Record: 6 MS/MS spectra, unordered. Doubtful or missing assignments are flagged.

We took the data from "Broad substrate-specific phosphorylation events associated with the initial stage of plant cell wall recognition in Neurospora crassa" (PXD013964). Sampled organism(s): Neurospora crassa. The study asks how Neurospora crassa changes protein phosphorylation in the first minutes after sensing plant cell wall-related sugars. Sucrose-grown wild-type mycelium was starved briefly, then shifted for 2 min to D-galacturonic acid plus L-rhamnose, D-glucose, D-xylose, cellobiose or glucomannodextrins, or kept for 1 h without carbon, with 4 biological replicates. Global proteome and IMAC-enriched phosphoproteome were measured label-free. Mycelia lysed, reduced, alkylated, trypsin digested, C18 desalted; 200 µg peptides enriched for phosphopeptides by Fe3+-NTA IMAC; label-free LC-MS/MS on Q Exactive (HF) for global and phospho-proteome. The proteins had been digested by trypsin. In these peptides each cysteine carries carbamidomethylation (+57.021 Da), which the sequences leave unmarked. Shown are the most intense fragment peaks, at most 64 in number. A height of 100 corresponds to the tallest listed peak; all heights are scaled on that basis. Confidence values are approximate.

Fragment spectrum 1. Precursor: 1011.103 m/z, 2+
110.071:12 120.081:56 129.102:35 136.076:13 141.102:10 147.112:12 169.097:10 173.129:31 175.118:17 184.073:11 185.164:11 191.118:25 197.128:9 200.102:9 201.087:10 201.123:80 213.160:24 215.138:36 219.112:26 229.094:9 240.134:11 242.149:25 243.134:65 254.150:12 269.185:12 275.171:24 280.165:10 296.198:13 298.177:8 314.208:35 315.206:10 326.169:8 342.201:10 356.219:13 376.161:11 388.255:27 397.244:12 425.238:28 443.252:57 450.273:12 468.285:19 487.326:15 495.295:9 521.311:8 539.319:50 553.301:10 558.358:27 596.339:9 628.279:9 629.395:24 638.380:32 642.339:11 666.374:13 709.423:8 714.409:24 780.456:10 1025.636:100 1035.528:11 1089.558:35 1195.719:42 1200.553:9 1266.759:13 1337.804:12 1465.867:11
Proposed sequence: TVLEIGAAAGLPSLVAAVLGAK, probability 99%
Observed mass: 2020.191 Da | Residues the ladder does not order: T1-V2, G6-A7, G10-L11, P12-V15, G20-A21
Peak labels:
1025.64  y(11)
201.12  b(2)
243.13  internal-LE
443.25  b(4)
539.32  internal-PSLVAA
1195.72  y(13)
215.14  internal-LE-CO
314.21  b(3)
129.10  y(1)-H2O
173.13  a(2)
425.24  b(4)-H2O
558.36  y(6)
388.26  y(4)
242.15  internal-IGA
213.16  internal-VL
275.17  y(3)
629.40  y(7)
487.33  y(5)
296.20  b(3)-H2O
356.22  internal-LEI
666.37  b(7)-H2O
1266.76  y(14)
397.24  internal-PSLV
1337.80  y(15)
147.11  y(1)
1465.87  y(17)
185.16  internal-VL-CO
280.17  internal-LPS-H2O
342.20  internal-VLE
200.10  internal-GAA
298.18  internal-LPS

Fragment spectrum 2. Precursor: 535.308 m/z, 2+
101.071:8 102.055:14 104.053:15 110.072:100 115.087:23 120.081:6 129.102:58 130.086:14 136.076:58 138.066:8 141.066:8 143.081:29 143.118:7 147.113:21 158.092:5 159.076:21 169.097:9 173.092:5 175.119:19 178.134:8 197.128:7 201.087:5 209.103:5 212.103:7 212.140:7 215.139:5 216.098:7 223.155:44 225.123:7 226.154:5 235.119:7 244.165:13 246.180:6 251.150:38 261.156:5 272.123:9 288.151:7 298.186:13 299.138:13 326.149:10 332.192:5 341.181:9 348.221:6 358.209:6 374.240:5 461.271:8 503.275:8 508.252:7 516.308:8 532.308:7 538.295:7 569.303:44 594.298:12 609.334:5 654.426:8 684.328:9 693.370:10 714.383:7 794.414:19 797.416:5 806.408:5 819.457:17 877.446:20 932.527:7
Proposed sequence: HLSTVASQVK, probability 90%
Observed mass: 1068.601 Da | Residues the ladder does not order: S3-V5
Peak labels:
110.07  immonium H
129.10  y(1)-H2O
223.16  a(2)
251.15  b(2)
147.11  y(1)
819.46  y(8)
130.09  y(1)-NH3
101.07  immonium Q
461.27  y(4)
932.53  y(9)
532.31  y(5)
538.30  b(5)
246.18  y(2)
609.33  b(6)
806.41  b(8)-H2O
374.24  y(3)

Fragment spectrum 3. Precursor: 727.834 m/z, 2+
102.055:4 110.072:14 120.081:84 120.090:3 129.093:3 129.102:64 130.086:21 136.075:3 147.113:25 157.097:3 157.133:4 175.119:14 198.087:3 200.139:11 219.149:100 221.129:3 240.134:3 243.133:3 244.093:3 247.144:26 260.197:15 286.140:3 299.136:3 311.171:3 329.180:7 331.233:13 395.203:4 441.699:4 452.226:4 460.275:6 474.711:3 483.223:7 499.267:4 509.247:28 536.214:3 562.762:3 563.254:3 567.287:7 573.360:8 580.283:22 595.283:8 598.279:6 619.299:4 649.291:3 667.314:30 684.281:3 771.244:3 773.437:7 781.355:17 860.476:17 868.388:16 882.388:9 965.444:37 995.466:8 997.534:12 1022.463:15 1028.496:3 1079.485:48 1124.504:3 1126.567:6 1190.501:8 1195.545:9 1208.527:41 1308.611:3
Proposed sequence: FVEGGPSNSAGGGYR, probability 99%
Observed mass: 1453.653 Da | Residues the ladder does not order: F1-V2, G13-Y14
Peak labels:
219.15  a(2)
120.08  immonium F
1079.49  y(12)
1208.53  y(13)
965.44  y(10)
667.31  y(7)
509.25  y(5)
247.14  b(2)
580.28  y(6)
781.36  y(8)
868.39  y(9)
1022.46  y(11)
175.12  y(1)
483.22  y(10)++
102.06  immonium E
452.23  y(4)
395.20  y(3)
136.08  immonium Y
299.14  internal-PSN
286.14  internal-VEG
474.71  y(10)-NH3++
244.09  internal-EGG
563.25  y(6)-NH3

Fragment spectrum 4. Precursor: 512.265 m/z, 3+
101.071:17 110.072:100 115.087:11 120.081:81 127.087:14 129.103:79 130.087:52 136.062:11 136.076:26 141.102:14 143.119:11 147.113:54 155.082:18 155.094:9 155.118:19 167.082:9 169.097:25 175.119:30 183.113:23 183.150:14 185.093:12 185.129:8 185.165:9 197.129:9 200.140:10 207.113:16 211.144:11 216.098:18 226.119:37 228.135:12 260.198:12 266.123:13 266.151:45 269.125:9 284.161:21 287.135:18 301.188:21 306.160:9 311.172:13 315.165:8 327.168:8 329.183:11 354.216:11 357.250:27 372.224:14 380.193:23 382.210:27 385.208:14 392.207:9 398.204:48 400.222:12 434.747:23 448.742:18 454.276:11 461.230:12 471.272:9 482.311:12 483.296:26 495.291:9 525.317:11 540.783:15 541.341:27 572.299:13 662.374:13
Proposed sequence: RSMS[+79.9663]KGPAVPSPLK, probability 60% or RS[+79.9663]MSKGPAVPSPLK, probability 30%
Localization is not certain.
Observed mass: 1533.773 Da
Peak labels (top candidate):
129.10  y(1)-H2O
147.11  y(1)
130.09  y(1)-NH3
357.25  y(3)
541.34  y(5)
448.74  b(9)-H3PO4++
540.78  b(11)-H3PO4++
572.30  b(5)-H3PO4
260.20  y(2)
315.17  b(6)-H3PO4++

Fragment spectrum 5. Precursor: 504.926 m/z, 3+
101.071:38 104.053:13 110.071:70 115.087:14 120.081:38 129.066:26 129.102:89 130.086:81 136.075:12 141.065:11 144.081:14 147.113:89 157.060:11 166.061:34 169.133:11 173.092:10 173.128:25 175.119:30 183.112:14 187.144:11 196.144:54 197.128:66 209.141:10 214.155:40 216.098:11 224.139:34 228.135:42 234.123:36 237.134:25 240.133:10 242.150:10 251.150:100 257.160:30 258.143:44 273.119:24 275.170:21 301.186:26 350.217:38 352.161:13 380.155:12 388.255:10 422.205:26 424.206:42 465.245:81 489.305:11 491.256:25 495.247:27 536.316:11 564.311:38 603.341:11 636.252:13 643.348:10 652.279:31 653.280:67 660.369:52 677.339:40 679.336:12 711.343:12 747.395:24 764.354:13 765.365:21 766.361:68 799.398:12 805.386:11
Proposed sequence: IHVDVDSSGNTLQK, probability 99%
Observed mass: 1511.756 Da | Residues the ladder does not order: I1-H2
Peak labels:
251.15  b(2)
129.10  y(1)-H2O
147.11  y(1)
130.09  y(1)-NH3
465.25  b(4)
110.07  immonium H
766.36  b(7)
660.37  y(6)
258.14  y(2)-NH3
564.31  b(5)
101.07  immonium Q
350.22  b(3)
257.16  y(2)-H2O
273.12  internal-GNT
747.40  y(7)
275.17  y(2)
352.16  internal-HVD
679.34  b(6)
489.31  y(4)
603.34  y(5)
536.32  a(5)
643.35  y(6)-NH3
388.26  y(3)

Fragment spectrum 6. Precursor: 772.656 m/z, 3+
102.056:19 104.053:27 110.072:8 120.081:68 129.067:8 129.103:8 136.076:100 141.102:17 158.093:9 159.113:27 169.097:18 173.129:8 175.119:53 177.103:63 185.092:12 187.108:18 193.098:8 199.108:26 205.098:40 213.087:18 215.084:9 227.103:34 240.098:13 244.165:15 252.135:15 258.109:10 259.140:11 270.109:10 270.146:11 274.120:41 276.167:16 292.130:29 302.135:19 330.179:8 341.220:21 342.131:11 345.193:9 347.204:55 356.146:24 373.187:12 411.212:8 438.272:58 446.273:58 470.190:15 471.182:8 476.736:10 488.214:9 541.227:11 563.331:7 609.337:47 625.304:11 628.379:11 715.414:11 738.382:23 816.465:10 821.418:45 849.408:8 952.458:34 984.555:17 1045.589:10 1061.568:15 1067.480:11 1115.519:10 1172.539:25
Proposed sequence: GFSVDPEENAGYMT[+79.9663]EYVATR, probability 99%
Observed mass: 2314.946 Da | Residues the ladder does not order: G1-F2, V4-T14
Peak labels:
136.08  immonium Y
120.08  immonium F
177.10  a(2)
446.27  y(4)
347.20  y(3)
175.12  y(1)
609.34  y(5)
821.42  y(7)-H3PO4
274.12  b(3)-H2O
205.10  b(2)
952.46  y(8)-H3PO4
227.10  internal-PE
292.13  b(3)
159.11  internal-SV-CO
104.05  immonium M
199.11  internal-PE-CO
1172.54  y(10)-H3PO4
356.15  internal-PEE
738.38  y(6)
302.14  internal-SVD
102.06  immonium E
187.11  internal-SV
213.09  internal-DP
169.10  internal-SV-H2O
276.17  y(2)
470.19  internal-PEEN
185.09  internal-DP-CO
373.19  b(4)-H2O
541.23  internal-PEENA
342.13  internal-DPE
259.14  y(2)-NH3
476.74  y(8)-H3PO4++
1115.52  y(9)-H3PO4
488.21  b(5)-H2O
158.09  y(1)-NH3
129.07  internal-AG
411.21  y(7)-H3PO4++
330.18  y(3)-NH3